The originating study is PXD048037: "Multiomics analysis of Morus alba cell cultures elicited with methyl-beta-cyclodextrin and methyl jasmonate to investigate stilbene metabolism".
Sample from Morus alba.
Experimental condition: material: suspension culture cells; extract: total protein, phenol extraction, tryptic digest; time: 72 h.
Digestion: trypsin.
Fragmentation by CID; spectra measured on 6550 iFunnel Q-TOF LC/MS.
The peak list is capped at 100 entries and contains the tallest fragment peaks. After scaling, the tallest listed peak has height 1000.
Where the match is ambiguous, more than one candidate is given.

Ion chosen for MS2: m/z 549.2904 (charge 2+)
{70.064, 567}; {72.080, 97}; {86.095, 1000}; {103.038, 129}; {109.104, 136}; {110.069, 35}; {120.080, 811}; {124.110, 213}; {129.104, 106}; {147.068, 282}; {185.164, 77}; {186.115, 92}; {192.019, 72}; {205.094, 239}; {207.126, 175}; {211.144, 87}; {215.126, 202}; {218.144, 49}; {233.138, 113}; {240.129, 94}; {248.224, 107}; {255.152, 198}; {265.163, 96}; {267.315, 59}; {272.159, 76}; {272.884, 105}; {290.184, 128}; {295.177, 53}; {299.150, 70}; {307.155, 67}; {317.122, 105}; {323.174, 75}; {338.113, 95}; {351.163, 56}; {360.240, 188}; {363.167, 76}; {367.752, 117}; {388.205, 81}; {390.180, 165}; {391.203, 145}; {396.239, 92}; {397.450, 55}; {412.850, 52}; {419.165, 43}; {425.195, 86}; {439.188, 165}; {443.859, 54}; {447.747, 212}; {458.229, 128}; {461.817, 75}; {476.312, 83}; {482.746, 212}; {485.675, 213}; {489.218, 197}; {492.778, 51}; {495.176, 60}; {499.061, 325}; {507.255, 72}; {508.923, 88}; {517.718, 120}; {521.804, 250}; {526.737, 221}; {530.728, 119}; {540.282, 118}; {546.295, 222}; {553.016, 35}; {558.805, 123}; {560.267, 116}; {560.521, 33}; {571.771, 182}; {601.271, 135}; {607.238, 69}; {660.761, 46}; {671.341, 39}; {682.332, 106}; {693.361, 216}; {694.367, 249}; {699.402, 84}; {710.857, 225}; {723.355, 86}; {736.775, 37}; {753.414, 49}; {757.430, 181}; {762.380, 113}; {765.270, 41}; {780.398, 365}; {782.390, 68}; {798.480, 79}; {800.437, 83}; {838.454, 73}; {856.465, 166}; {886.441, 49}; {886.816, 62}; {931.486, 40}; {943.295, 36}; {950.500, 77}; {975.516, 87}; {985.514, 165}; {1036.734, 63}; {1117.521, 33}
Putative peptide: FGISFADGKR, very strong
Mods: none; Molecular formula: C50H76N14O14; Calculated monoisotopic mass: 1096.5665 Da; Bond coverage: 6 of 9; Source protein: NADP-dependent oxidoreductase domain-containing protein (L484_021750, W9RWG0); Protein positions: 87-96; Residues whose order the peaks leave open: A6-D7, G8-R10
Fragment ions: 86.095: L/I immonium, 120.080: F immonium, 205.094: b2, 290.184: a3, 360.240: y3, 458.229: y4-NH3, 540.282: p-H2O^2+, 546.295: y5, 693.361: y6, 762.380: y7-H2O, 780.398: y7, 950.500: y9